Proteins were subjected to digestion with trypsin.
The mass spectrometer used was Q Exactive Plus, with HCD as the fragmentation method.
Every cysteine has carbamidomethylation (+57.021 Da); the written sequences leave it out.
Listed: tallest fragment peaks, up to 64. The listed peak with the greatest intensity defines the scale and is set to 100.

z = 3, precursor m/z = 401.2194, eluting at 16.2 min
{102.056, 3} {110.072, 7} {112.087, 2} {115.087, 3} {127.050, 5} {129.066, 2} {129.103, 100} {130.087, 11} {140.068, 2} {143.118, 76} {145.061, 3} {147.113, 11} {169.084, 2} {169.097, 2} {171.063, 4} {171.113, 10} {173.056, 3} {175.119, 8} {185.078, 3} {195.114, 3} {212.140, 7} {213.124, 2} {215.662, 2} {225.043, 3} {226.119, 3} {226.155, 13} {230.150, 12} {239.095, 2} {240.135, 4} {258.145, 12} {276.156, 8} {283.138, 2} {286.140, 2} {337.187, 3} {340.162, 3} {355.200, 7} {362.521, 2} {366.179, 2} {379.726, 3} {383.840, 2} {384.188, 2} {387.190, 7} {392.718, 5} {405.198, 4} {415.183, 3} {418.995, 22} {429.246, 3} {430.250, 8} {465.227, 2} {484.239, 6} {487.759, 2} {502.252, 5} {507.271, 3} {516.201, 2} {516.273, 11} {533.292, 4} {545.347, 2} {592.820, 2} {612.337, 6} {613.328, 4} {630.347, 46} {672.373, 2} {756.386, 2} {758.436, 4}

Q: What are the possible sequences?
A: AVGDTKPKEEK (99%)

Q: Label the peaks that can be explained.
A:
  147.113 y1
  276.156 y2
  405.198 y3
  533.292 y4
  630.347 y5
  758.436 y6
  379.726 y6 2+
  430.250 y7 2+
  487.759 y8 2+
  516.273 y9 2+
  171.113 b2
  129.103 y1-H2O
  130.087 y1-NH3
  258.145 y2-H2O
  387.190 y3-H2O
  612.337 y5-H2O
  613.328 y5-NH3
  507.271 y9-H2O 2+
  143.118 a2
  145.061 int(GD-CO)
  173.056 int(GD)
  212.140 int(TK-H2O)
  226.155 int(KP)
  230.150 int(TK)
  337.187 int(PKE-H2O)
  355.200 int(PKE)
  484.239 int(PKEE)
  102.056 Imm-E

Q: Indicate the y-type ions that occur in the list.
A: y1, y2, y3, y4, y5, y6, y7, y8 and y9.

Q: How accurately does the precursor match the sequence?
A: That is an error of +1.1 ppm, since the calculated m/z is 401.2189.

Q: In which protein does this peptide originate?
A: Uncharacterized protein (At5g53880, A0A178UMG1), residues 25 to 35.

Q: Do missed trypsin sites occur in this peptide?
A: Cleavage was missed after K8, for a total of 1.